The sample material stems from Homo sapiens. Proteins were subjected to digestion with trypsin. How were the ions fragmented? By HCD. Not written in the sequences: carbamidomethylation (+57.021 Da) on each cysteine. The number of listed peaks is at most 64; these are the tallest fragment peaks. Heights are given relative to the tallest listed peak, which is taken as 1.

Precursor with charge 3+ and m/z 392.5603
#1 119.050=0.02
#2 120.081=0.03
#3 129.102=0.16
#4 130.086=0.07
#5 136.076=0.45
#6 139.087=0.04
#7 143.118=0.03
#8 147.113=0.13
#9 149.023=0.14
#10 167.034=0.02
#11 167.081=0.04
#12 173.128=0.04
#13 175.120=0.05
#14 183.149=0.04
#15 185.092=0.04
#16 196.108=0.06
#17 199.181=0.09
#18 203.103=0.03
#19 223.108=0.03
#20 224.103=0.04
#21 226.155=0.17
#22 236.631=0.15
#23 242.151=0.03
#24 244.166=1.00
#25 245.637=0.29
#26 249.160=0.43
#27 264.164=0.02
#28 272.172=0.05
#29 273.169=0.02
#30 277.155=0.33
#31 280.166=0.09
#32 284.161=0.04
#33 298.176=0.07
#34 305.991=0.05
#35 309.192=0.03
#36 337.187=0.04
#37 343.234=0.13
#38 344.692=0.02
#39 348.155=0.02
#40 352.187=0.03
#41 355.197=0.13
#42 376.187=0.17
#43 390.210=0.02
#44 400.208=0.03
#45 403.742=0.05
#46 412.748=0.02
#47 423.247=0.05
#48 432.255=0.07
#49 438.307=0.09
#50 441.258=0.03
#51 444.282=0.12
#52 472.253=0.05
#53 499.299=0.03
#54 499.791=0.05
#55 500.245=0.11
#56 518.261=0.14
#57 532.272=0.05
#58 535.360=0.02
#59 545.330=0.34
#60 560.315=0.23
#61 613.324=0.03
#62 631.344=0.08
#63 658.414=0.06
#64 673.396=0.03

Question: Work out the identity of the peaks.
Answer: {"y2": 244.17, "Y immonium": 136.08, "a2": 249.16, "y5": 545.33, "b2": 277.16, "y2-H2O": 226.16, "y1-H2O": 129.10, "b5": 518.26, "y1": 147.11, "internal LGSP": 355.20, "y3": 343.23, "y4": 444.28, "internal SPI-H2O": 280.17, "b6": 631.34, "internal SPI": 298.18, "y1-NH3": 130.09, "y6": 658.41, "internal SP": 185.09, "internal SP-H2O": 167.08, "y9-H2O++": 441.26, "internal TT": 203.10, "y5++": 273.17, "y5-H2O++": 264.16, "y8-H2O++": 412.75}

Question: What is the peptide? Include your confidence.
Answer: YLGSPITTVPK, probability 0.99

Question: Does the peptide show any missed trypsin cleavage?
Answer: It has none.

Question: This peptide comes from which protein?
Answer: M-phase inducer phosphatase 3 (CDC25C, P30307), residues 165 to 175.

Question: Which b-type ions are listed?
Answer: b2, b5 and b6.